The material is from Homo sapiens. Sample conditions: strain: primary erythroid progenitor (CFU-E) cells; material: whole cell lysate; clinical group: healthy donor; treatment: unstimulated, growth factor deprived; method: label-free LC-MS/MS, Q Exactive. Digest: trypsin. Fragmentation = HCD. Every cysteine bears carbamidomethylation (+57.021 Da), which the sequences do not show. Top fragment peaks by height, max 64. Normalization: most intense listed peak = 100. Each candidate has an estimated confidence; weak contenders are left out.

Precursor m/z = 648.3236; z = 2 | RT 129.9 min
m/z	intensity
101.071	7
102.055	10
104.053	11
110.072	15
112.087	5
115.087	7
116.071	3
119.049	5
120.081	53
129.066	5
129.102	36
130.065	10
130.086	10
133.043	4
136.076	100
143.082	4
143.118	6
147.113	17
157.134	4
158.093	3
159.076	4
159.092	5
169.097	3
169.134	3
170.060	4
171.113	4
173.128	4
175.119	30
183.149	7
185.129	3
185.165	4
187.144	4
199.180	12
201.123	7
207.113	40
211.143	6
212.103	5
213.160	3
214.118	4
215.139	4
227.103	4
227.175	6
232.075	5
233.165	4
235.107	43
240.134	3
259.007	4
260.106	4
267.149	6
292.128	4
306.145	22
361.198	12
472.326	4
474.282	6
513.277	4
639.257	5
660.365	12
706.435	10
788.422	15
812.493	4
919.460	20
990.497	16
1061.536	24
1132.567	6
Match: YAAAMQWLWR
Confidence in the match: almost certain, 99%
Other possibilities: none
Formula: C62H86N16O13S
Precursor mass error: +3.5 ppm
Matched intensity: 56%
Bonds covered: 9 of 9
Protein's organism: Homo sapiens
Residues whose order the peaks leave open: none
Explained peaks: 136.08 (imm. Y), 235.11 (b2+), 207.11 (a2+), 175.12 (y1+), 1061.54 (y8+), 306.15 (b3+), 919.46 (y6+), 990.50 (y7+), 788.42 (y5+), 660.37 (y4+), 361.20 (y2+), 104.05 (imm. M), 101.07 (imm. Q), 115.09 (AA-CO internal), 474.28 (y3+), 1132.57 (y9+), 159.09 (imm. W), 112.09 (imm. R-NH3), 260.11 (MQ internal), 214.12 (AAA internal), 143.08 (AA internal), 158.09 (y1-NH3+)